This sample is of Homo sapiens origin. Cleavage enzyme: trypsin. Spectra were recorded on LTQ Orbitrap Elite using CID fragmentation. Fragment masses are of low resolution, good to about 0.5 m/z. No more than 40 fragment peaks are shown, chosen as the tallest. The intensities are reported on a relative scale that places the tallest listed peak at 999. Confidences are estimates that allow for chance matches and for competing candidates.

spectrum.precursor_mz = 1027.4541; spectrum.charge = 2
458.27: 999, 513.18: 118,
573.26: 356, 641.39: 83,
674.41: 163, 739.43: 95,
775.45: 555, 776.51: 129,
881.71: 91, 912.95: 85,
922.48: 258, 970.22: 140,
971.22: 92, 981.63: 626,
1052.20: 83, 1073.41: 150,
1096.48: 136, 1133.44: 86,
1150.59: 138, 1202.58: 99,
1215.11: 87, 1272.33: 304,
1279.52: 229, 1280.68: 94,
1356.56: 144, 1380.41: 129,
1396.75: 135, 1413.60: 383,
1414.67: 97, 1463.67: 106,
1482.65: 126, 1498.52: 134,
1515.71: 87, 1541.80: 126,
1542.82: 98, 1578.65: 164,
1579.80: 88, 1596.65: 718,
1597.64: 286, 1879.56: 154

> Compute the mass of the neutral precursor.
2052.894 Da; that is (m/z − 1.00728) times 2.

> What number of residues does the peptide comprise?
Length: 18 residues.

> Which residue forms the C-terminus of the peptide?
Residue: arginine (R).

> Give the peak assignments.
| m/z | ion |
|---|---|
| 458.27 | y4+ |
| 513.18 | b5+ |
| 573.26 | y5+ |
| 641.39 | b6+ |
| 674.41 | y6+ |
| 775.45 | y7+ |
| 776.51 | y7+ isotope |
| 912.95 | y16-H2O++ |
| 922.48 | y8+ |
| 981.63 | b9+ |
| 1073.41 | y9+ |
| 1279.52 | b11+ |
| 1280.68 | b11+ isotope |
| 1356.56 | y11+ |
| 1380.41 | b12+ |
| 1413.60 | y12+ |
| 1414.67 | y12+ isotope |
| 1463.67 | b13-H2O+ |
| 1541.80 | y13+ |
| 1542.82 | y13+ isotope |
| 1578.65 | b14-H2O+ |
| 1579.80 | b14-H2O+ isotope |
| 1596.65 | b14+ |
| 1597.64 | b14+ isotope |

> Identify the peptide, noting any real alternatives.
NPDADKGPWC(triox)FTTDPSVR
Assignment confidence: very likely, 90%

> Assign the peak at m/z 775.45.
That's y7+ at m/z 775.45, in other words the last 7 residues (TTDPSVR), charge 1+.